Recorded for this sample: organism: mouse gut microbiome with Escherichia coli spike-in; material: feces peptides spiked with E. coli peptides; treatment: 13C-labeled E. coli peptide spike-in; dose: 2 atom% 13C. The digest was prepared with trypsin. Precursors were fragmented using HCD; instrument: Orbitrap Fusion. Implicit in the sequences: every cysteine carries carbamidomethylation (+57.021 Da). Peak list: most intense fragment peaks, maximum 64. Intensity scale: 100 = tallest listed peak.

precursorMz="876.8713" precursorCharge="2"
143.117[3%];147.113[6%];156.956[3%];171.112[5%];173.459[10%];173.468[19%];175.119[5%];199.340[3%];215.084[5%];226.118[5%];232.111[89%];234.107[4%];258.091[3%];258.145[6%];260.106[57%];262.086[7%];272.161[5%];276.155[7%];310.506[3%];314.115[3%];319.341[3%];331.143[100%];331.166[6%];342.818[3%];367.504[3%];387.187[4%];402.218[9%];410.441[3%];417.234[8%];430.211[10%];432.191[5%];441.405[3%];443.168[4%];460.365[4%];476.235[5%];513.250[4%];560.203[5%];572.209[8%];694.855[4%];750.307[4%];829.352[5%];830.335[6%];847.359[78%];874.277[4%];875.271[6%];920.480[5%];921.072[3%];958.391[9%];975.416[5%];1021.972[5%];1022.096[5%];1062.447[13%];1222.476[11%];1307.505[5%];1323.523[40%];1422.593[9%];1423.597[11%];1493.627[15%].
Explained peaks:
- int(VA-CO), 143.117
- y1, 147.113
- int(VA), 171.112
- int(QP), 226.118
- a2, 232.111
- int(PC), 258.091
- y2-H2O, 258.145
- b2, 260.106
- int(TC), 262.086
- int(AVT), 272.161
- y2, 276.155
- b3, 331.143
- y3-H2O, 387.187
- a4, 402.218
- b4, 430.211
- int(AVTC), 432.191
- int(PCNA), 443.168
- y4, 476.235
- b5-H2O, 513.250
- int(PCNAE), 572.209
- y6, 750.307
- y7-H2O, 829.352
- y7-NH3, 830.335
- y7, 847.359
- y8-NH3, 958.391
- y8, 975.416
- y9, 1062.447
- y10, 1222.476
- y11, 1323.523
- y12, 1422.593
- y12 iso1, 1423.597
- y13, 1493.627
Assignment: CVAVTCSQPCNAEEK
P(correct): 99%
Modified residues: only the fixed ones
Theoretical neutral mass: 1751.7277 Da
Mass error: +0.2 ppm
Bond coverage: 11 of 14
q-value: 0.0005
Measured neutral mass: 1751.728 Da
Specificity: one end was not made by the enzyme
Stretches of unproven order: C1-V2, C10-N11, A12-E13